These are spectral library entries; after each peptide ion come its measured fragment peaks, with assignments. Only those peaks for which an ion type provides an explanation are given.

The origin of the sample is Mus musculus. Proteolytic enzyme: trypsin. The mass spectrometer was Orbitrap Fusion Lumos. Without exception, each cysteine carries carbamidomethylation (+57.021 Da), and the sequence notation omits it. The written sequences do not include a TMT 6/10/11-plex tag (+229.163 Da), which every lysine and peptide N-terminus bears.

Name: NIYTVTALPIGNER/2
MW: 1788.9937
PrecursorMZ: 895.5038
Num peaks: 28
175.118 30 y1
183.149 10 internal LP-CO
211.144 7 internal LP
230.170 71 whole tag
304.161 10 y2
316.217 22 a1
344.212 100 b1
401.177 7 y3-NH3
429.302 42 a2
457.296 49 b2
475.225 7 y4
592.365 9 a3
620.360 31 b3
668.335 15 y6-NH3
685.362 33 y6
703.395 11 b4-H2O
721.408 33 b4
798.446 7 y7
820.476 11 b5
869.483 10 y8
903.520 8 b6-H2O
921.523 18 b6
970.531 18 y9
974.550 10 b7-H2O
992.562 18 b7
1105.643 12 b8
1170.647 12 y11
1333.712 14 y12
Certainty: 99%

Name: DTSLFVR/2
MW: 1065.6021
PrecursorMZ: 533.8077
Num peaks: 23
112.087 4 R-NH3 immonium
120.081 31 F immonium
158.092 11 y1-NH3
175.119 65 y1
219.149 10 internal FV-CO
230.170 20 whole tag
247.144 5 internal FV
257.160 17 y2-NH3
274.187 7 y2
345.197 18 b1
404.229 10 y3-NH3
418.249 3 a2
446.244 9 b2
505.282 7 a3
515.266 10 b3-H2O
618.365 25 a4
621.372 8 y5
628.350 11 b4-H2O
646.360 100 b4
704.410 3 y6-H2O
722.419 62 y6
765.434 20 a5
793.429 69 b5
Certainty: 99%

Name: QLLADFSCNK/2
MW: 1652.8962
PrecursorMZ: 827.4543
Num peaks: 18
230.170 100 whole tag
330.233 22 a1
358.228 51 b1
376.275 28 y1
443.318 12 a2
471.312 36 b2
490.318 9 y2
584.397 22 b3
650.350 11 y3
655.435 8 b4
737.382 17 y4
770.460 19 b5
818.943 6 parent-NH3^2+
884.449 19 y5
999.477 12 y6
1070.511 17 y7
1183.595 9 y8
1296.678 15 y9
Certainty: 99%

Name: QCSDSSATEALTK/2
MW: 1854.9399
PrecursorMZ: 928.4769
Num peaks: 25
230.170 100 whole tag
330.233 19 a1
358.228 36 b1
376.275 39 y1
477.322 37 y2
518.258 21 b2
590.406 13 y3
605.291 7 b3
661.444 31 y4
720.318 58 b4
807.348 13 b5
866.391 10 a6
891.532 9 y6
894.380 27 b6
962.576 10 y7
965.420 12 b7
1049.606 9 y8
1066.462 10 b8
1136.636 27 y9
1195.509 35 b9
1266.544 28 b10
1338.699 17 y11
1379.627 13 b11
1480.675 8 b12
1498.717 27 y12
Certainty: 99%

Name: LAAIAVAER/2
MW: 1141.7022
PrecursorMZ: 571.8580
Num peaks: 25
158.092 14 y1-NH3
175.118 81 y1
201.087 11 internal AE
230.170 100 whole tag
256.165 10 internal AAI
287.134 11 y2-NH3
304.161 10 y2
315.258 34 a1
327.201 14 internal AAIA
343.253 35 b1
358.172 14 y3-NH3
375.197 11 y3
386.296 7 a2
414.290 29 b2
474.266 9 y4
485.328 46 b3
528.276 6 y5-NH3
545.303 11 y5
598.412 58 b4
658.387 14 y6
669.449 91 b5
729.423 19 y7
768.517 37 b6
800.461 67 y8
839.554 27 b7
Certainty: 99%

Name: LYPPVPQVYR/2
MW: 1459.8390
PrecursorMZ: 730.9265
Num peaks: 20
136.075 9 Y immonium
175.119 20 y1
226.118 27 internal PQ
230.170 92 whole tag
294.181 13 internal PPV
315.259 46 a1
325.186 19 internal VPQ
343.254 81 b1
478.271 10 y8^2+
478.322 21 a2
506.317 66 b2
603.370 9 b3
645.335 21 y5-NH3
662.361 23 y5
771.495 12 a5
799.490 26 b5
858.482 27 y7
938.509 16 y8-NH3
955.533 100 y8
1118.597 52 y9
Certainty: 99%